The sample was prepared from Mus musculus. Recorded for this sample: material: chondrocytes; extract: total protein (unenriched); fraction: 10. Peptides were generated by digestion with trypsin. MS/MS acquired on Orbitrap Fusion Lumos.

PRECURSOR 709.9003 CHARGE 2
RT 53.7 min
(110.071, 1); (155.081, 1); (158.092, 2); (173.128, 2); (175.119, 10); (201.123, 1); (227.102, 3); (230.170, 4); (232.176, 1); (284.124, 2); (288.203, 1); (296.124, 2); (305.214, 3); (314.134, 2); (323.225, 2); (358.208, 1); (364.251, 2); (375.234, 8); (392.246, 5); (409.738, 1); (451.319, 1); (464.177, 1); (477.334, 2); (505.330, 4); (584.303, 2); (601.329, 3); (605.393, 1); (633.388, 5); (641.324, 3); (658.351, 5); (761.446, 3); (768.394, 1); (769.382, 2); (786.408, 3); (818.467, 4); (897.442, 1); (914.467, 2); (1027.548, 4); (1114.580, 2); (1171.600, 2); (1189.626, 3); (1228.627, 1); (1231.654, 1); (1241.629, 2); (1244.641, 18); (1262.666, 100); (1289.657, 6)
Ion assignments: 175.119 y1, 375.234 y3, 392.246 b1, 658.351 y6, 633.388 b3, 505.330 b2, 818.467 b5, 1027.548 y9, 305.214 whole tag, 761.446 b4, 601.329 y5, 641.324 y6-NH3, 786.408 y7, 158.092 y1-NH3, 914.467 y8, 769.382 y7-NH3, 314.134 int(PES), 584.303 y5-NH3, 284.124 int(GPE), 296.124 int(PES-H2O), 364.251 a1, 477.334 a2, 897.442 y8-NH3, 358.208 y3-NH3, 288.203 y2, 768.394 y7-H2O, 605.393 a3
Best candidate: [+304.2071]-SLQQGPESLR
Confidence in the match: almost certain
Mods: a TMTpro tag on the N-terminus | Formula: C54[13C]7H104N16[15N]2O20 | Theoretical neutral mass: 1417.7850 Da | Precursor mass error: +0.8 ppm | Share of listed intensity explained: 35% | Precursor neutral mass: 1417.786 Da